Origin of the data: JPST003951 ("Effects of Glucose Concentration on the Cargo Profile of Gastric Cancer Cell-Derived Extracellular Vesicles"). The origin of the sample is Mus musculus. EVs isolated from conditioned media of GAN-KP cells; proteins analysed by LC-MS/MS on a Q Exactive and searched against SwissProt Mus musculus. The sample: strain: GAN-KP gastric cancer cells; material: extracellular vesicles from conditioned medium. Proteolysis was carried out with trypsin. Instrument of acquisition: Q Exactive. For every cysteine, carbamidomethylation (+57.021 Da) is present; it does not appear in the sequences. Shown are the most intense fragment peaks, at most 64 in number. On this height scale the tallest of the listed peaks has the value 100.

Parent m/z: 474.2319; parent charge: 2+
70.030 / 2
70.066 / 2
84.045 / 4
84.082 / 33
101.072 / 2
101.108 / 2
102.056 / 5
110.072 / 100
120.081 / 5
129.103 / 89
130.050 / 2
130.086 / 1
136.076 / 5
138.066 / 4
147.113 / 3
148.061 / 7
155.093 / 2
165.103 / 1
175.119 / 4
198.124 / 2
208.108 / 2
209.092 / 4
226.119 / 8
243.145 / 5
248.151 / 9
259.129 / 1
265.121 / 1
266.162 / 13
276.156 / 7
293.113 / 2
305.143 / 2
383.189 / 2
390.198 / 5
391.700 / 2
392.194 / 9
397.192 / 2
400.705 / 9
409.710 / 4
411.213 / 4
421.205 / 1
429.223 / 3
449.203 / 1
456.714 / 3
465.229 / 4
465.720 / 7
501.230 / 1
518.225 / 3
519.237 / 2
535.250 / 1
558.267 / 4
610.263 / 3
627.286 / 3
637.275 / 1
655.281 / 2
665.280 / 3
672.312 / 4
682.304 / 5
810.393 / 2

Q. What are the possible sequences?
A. HKYENKE, probability 99%

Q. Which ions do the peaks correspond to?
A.
84.045,immonium E-H2O
84.082,immonium K-NH3
101.108,immonium K
102.056,immonium E
110.072,immonium H
130.050,y1-H2O
136.076,immonium Y
148.061,y1
243.145,internal NK
248.151,b2-H2O
259.129,y2-NH3
265.121,internal YE-CO
266.162,b2
276.156,y2
293.113,internal YE
390.198,y3
391.700,b6-H2O++
392.194,b6-NH3++
397.192,y6-NH3++
400.705,b6++
411.213,b3-H2O
421.205,internal KYE
429.223,b3
465.229,parent-H2O++
465.720,parent-NH3++
501.230,y4-H2O
519.237,y4
535.250,internal KYEN
558.267,b4
655.281,b5-NH3
665.280,y5-NH3
672.312,b5
682.304,y5
810.393,y6